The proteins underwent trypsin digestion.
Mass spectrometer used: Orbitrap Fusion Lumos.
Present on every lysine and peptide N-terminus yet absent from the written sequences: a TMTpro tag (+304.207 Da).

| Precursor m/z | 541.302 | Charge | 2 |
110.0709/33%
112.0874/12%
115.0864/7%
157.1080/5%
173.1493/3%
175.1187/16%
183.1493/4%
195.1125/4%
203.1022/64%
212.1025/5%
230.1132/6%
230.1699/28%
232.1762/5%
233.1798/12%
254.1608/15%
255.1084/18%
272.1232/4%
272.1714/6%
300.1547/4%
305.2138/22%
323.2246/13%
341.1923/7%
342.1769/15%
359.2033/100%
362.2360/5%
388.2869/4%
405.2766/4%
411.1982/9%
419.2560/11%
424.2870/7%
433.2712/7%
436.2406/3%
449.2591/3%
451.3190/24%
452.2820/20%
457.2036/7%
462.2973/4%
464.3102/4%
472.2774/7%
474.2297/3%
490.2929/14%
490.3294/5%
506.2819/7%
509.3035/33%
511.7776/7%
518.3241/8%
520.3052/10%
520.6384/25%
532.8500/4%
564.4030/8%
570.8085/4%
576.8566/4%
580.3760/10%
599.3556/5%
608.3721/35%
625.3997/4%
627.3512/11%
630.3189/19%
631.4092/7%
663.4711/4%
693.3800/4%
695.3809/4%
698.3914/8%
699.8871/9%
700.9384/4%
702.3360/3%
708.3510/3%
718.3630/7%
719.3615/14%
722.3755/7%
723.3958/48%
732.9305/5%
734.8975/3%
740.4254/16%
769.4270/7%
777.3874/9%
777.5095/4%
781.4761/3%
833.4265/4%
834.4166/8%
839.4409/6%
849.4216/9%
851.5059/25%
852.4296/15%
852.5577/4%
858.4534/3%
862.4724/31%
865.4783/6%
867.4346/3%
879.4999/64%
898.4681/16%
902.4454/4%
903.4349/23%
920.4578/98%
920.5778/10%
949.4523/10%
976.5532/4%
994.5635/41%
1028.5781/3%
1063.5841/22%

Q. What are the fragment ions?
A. y2 +PS 203.1022 | y3 +R 359.2033 | y4 +D 474.2297 | y6 +GV 630.3189 | b1 +F 452.2820 | b2 +G 509.3035 | b3 +V 608.3721 | b4 +D 723.3958 | b5 +R 879.4999 | b6 +P 976.5532 | y3-H2O 341.1923 | y3-NH3 342.1769 | y4-NH3 457.2036 | b5-NH3 862.4724 | a1 424.2870 | a3 580.3760 | a5 851.5059 | int. GVD 272.1232 | imm(R-NH3) 112.0874 | tag ion 305.2138

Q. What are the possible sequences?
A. FGVDRPS
Confidence: 99%

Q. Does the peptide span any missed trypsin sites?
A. No.